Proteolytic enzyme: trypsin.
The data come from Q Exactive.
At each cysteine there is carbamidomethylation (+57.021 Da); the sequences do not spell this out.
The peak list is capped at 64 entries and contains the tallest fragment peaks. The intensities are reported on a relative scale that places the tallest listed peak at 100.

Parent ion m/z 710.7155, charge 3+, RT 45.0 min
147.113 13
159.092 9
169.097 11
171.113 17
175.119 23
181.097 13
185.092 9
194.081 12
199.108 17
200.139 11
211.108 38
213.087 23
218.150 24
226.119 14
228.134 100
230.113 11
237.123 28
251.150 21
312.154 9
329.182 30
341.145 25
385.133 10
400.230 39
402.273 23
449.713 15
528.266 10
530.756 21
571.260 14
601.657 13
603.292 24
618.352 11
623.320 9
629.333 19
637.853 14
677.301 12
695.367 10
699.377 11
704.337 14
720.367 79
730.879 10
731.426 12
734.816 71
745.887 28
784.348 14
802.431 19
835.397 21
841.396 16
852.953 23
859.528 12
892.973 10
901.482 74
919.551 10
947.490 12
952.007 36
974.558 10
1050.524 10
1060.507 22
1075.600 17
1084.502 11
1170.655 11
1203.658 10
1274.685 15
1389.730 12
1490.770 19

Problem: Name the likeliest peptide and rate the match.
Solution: VQTPTLTDAQTDKLTDALAK
Certainty: confident, 99%

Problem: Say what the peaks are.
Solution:
y1+ 147.113
y2+ 218.150
y4+ 402.273
y6+ 618.352
y7+ 731.426
y8+ 859.528
y9+ 974.558
y10+ 1075.600
y11+ 1203.658
y12+ 1274.685
y12++ 637.853
y13+ 1389.730
y13++ 695.367
y14+ 1490.770
y14++ 745.887
y15++ 802.431
y16++ 852.953
y17++ 901.482
y18++ 952.007
b2+ 228.134
b3+ 329.182
y12-NH3++ 629.333
y17-NH3++ 892.973
b2-NH3+ 211.108
b3-NH3+ 312.154
a2+ 200.139
int TP-CO 171.113
int TP-H2O 181.097
int TP 199.108
int QT 230.113
int PTLTD 528.266

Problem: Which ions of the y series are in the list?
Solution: y1, y2, y4, y6, y7, y8, y9, y10, y11, y12, y13, y14, y15, y16, y17 and y18.

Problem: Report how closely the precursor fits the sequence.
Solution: The theoretical value, m/z 710.7145, yields a relative error of +1.5 ppm.